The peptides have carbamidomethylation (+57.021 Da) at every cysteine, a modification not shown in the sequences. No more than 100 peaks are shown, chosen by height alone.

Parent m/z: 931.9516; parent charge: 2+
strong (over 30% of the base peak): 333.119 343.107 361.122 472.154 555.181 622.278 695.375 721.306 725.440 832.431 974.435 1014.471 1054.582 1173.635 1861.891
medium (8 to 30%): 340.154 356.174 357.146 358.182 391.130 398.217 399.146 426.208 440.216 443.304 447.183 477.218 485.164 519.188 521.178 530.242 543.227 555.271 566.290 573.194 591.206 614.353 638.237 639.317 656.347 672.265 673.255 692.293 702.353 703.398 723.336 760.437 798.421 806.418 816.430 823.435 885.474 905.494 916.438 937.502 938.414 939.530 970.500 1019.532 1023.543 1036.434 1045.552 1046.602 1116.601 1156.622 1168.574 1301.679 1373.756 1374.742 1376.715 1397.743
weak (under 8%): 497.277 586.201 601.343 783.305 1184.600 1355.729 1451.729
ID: EACETVGATLETLHFGK
ID confidence: fairly confident
Mods: only the fixed ones; Calculated mass: 1861.8880 Da; Matched intensity: 26%; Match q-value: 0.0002; Protein: Mitogen-activated protein kinase kinase kinase 5 (MAP3K5, Q99683); Protein positions: 118-134; Neutral mass: 1861.889 Da
Peaks accounted for: 333.119: a3, 343.107: b3-H2O, 361.122: b3, 391.130: int. CET, 398.217: int. LHF, 472.154: b4-H2O, 573.194: b5-H2O, 591.206: b5, 601.343: y5, 672.265: b6-H2O, 1014.471: b10-H2O, 1045.552: y9, 1116.601: y10, 1156.622: y11-NH3, 1173.635: y11, 1355.729: y13-H2O, 1373.756: y13

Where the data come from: The biological source of the sample is Homo sapiens. Digestion of the proteins employed trypsin. MS used: timsTOF Pro. Where isotope peaks gave a fragment's charge, it was converted to its singly charged m/z.